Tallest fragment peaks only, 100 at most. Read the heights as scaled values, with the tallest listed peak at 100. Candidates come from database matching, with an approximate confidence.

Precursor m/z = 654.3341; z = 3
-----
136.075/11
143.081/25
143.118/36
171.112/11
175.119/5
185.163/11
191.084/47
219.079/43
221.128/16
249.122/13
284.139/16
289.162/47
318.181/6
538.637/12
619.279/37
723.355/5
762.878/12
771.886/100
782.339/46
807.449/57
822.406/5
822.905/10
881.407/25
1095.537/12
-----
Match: GLFTPGVGHTIVYGASDNR
Chance of being right: 0.99
Modified residues: none; Molecular formula: C87H133N25O27; Error: +0.1 ppm; Backbone bonds with an ion: 10 of 18; Protein match: Uronate dehydrogenase (udh, Q88NN6); Location: 196-214; Taxon: Pseudomonas putida; Observed mass: 1959.980 Da; Order not shown by the fragments: G1-L2, G6-H9, T10-I11, G14-D17
Identified fragments:
136.075: Imm-Y
143.118: a2
171.112: b2
175.119: y1
221.128: internal-FT-28
249.122: internal-FT
289.162: y2
318.181: b3
619.279: y6
723.355: y14^2
762.878: y15-18^2
771.886: y15^2
782.339: y7
822.406: y16^2
881.407: y8
1095.537: y10

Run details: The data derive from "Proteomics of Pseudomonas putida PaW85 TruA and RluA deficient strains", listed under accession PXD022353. The sample analysed here came from Pseudomonas putida KT2440. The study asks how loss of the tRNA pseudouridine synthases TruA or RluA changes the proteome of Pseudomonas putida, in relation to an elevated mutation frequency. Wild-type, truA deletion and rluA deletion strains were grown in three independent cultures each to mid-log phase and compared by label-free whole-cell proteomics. Experimental condition: strain: PaW85 (KT2440 isogenic); material: whole cells; genotype: truA deletion; medium: M9 glucose + casamino acids; time: mid-log phase. For digestion, trypsin was used. Measured on LTQ Orbitrap XL.